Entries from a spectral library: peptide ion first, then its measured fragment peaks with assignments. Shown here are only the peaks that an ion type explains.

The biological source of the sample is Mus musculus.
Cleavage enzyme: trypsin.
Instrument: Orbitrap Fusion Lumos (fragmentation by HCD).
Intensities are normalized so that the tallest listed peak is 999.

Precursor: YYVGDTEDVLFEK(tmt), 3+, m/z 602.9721
120.081 = 470 (immonium F)
136.076 = 495 (immonium Y)
217.082 = 28 (internal DT)
230.170 = 171 (tag ion)
231.097 = 33 (internal TE)
235.144 = 25 (internal YV-CO)
244.157 = 26 (y2-H2O 2+)
249.123 = 74 (internal FE-CO)
263.139 = 29 (internal YV)
272.124 = 44 (internal VGD)
274.103 = 47 (internal GDT)
277.118 = 27 (internal FE)
299.139 = 385 (a2)
327.134 = 224 (b2)
328.114 = 47 (internal DTE-H2O)
346.124 = 86 (internal DTE)
359.249 = 23 (y1-NH3)
373.172 = 34 (internal VGDT)
376.275 = 582 (y1)
426.202 = 40 (b3)
435.188 = 35 (internal YVGD)
445.192 = 25 (internal TEDV)
487.308 = 107 (y2-H2O)
505.318 = 821 (y2)
598.250 = 49 (b5)
634.376 = 25 (y3-H2O)
652.386 = 999 (y3)
699.297 = 33 (b6)
765.470 = 287 (y4)
864.539 = 35 (y5)
925.355 = 33 (b8-H2O)
943.366 = 113 (b8)
979.566 = 35 (y6)
Estimated probability: 0.99

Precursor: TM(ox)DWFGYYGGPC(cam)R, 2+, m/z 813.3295
120.081 = 81 (immonium F)
136.075 = 120 (immonium Y)
159.092 = 108 (immonium W)
175.119 = 126 (y1)
185.092 = 87 (b2-CH4SO)
249.090 = 179 (b2)
263.069 = 99 (internal M(ox)D)
300.119 = 111 (b3-CH4SO)
302.113 = 90 (internal DW)
318.123 = 65 (y2-NH3)
346.107 = 91 (b3-H2O)
364.117 = 427 (b3)
415.176 = 227 (y3-NH3)
432.203 = 64 (y3)
472.198 = 170 (y4-NH3)
489.224 = 72 (y4)
506.205 = 43 (internal DWFG)
529.219 = 137 (y5-NH3)
546.246 = 196 (y5)
692.282 = 108 (y6-NH3)
709.308 = 282 (y6)
872.372 = 182 (y7)
929.393 = 999 (y8)
1059.435 = 42 (y9-NH3)
1076.462 = 824 (y9)
1262.541 = 419 (y10)
1377.567 = 352 (y11)
Estimated probability: 0.99

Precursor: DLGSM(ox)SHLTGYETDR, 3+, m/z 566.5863
136.076 = 46 (immonium Y)
158.092 = 18 (y1-NH3)
175.119 = 161 (y1)
197.103 = 25 (internal SH-CO)
201.123 = 999 (a2)
223.155 = 36 (internal HL-CO)
225.098 = 56 (internal SH)
229.118 = 68 (b2)
251.150 = 44 (internal HL)
273.119 = 18 (y2-NH3)
290.146 = 20 (y2)
338.183 = 24 (internal SHL)
374.167 = 27 (y3-NH3)
391.194 = 78 (y3)
520.237 = 67 (y4)
537.253 = 16 (y9-H2O 2+)
546.260 = 80 (y9 2+)
580.771 = 23 (y10-H2O 2+)
589.776 = 25 (y10 2+)
674.810 = 19 (y12-CH4SO 2+)
683.300 = 55 (y5)
703.321 = 124 (y13-CH4SO 2+)
706.809 = 22 (y12 2+)
726.315 = 21 (y13-H2O 2+)
735.320 = 57 (y13 2+)
740.321 = 308 (y6)
823.358 = 44 (y7-H2O)
824.345 = 15 (y7-NH3)
841.368 = 735 (y7)
936.442 = 47 (y8-H2O)
954.452 = 530 (y8)
1091.511 = 144 (y9)
1160.533 = 18 (y10-H2O)
1178.543 = 105 (y10)
Estimated probability: 0.99

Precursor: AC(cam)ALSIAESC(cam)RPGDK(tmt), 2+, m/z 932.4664
204.080 = 87 (a2)
230.170 = 679 (tag ion)
232.075 = 570 (b2)
272.161 = 92 (internal ALS)
303.112 = 822 (b3)
345.159 = 125 (internal C(cam)AL)
376.276 = 931 (y1)
388.201 = 103 (a4)
416.196 = 103 (b4)
485.218 = 196 (b5-H2O)
503.229 = 109 (b5)
524.774 = 191 (y7 2+)
624.814 = 92 (y9 2+)
645.377 = 762 (y4)
724.873 = 163 (y11 2+)
781.414 = 200 (y12 2+)
784.452 = 95 (y5-NH3)
816.933 = 220 (y13 2+)
896.948 = 117 (y14 2+)
923.461 = 138 (p-H2O 2+)
1031.514 = 167 (y7-NH3)
1048.540 = 302 (y7)
1160.559 = 99 (y8-NH3)
1177.583 = 308 (y8)
1191.559 = 98 (a11)
1219.556 = 196 (b11)
1231.595 = 294 (y9-NH3)
1248.621 = 924 (y9)
1344.679 = 71 (y10-NH3)
1361.704 = 315 (y10)
1431.714 = 125 (y11-NH3)
1448.736 = 902 (y11)
1488.657 = 999 (b14)
1561.822 = 275 (y12)
1632.858 = 227 (y13)
Estimated probability: 0.99

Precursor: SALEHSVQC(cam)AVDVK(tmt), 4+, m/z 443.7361
133.043 = 235 (immonium C(cam))
159.076 = 138 (b2)
159.113 = 27 (internal SV-CO)
187.107 = 148 (internal SV)
204.080 = 41 (internal C(cam)A-CO)
215.102 = 31 (internal VD)
225.098 = 46 (internal HS)
230.170 = 179 (tag ion)
232.075 = 32 (internal C(cam)A)
249.098 = 28 (internal EH-H2O)
267.109 = 73 (internal EH)
272.160 = 25 (b3)
336.130 = 35 (internal EHS-H2O)
354.141 = 30 (internal EHS)
376.276 = 999 (y1)
380.193 = 57 (internal LEH)
417.708 = 37 (b8-H2O 2+)
426.714 = 40 (b8 2+)
452.225 = 51 (internal HSVQ)
467.225 = 39 (internal LEHS)
475.344 = 462 (y2)
510.267 = 45 (a5)
538.262 = 134 (b5)
572.360 = 56 (y3-H2O)
590.371 = 670 (y3)
607.284 = 100 (b6-H2O)
625.294 = 186 (b6)
689.439 = 64 (y4)
696.368 = 43 (a7)
706.352 = 212 (b7-H2O)
724.362 = 149 (b7)
834.410 = 55 (b8-H2O)
852.420 = 162 (b8)
1012.452 = 25 (b9)
Estimated probability: 0.99